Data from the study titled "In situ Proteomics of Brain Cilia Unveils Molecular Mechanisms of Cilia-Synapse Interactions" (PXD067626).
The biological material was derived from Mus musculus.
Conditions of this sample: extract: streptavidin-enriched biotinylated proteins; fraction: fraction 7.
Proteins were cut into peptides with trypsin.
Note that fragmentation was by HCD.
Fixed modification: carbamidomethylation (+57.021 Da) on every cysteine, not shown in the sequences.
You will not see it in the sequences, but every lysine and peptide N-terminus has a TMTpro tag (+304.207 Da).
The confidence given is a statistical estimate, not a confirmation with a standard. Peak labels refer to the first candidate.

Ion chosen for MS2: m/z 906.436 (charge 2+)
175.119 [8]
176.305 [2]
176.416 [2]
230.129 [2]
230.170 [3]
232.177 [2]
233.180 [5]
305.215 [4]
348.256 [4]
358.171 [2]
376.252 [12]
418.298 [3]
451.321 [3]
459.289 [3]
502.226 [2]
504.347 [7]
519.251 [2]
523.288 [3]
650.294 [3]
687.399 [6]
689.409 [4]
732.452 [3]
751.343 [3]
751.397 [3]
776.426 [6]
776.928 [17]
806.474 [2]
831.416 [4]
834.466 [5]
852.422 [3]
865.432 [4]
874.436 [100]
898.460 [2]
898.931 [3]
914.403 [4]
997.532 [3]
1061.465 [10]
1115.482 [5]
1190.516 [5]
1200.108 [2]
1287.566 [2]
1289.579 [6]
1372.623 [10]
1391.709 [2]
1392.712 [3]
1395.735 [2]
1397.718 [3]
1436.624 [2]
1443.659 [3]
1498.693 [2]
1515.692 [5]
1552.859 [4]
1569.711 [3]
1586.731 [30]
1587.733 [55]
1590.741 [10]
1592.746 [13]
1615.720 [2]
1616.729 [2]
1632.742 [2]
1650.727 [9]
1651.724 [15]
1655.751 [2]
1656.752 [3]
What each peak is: y1 (175.119); cleaved tag (305.215); a1 (348.256); b1 (376.252); b2-CH4SO (459.289); y4-NH3 (502.226); y4 (519.251); b2 (523.288); y5 (650.294); b4-CH4SO (687.399); y6 (751.343); b4 (751.397); b5-CH4SO (834.466); p-CH4SO 2+ (874.436); b5 (898.460); y7 (914.403); b6-CH4SO (997.532); y8 (1061.465); y9 (1190.516); y10 (1289.579); y11-CH4SO (1372.623); y11 (1436.624)
First choice: AM(ox)VEFYTMSQER
Conf.: 0.99
Modified residues: oxidation on M2; Molecular formula: C72[13C]7H123N17[15N]2O25S2; Intensity explained: 44%; Bond coverage: 9 of 11; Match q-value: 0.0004; Termini: one end was not made by the enzyme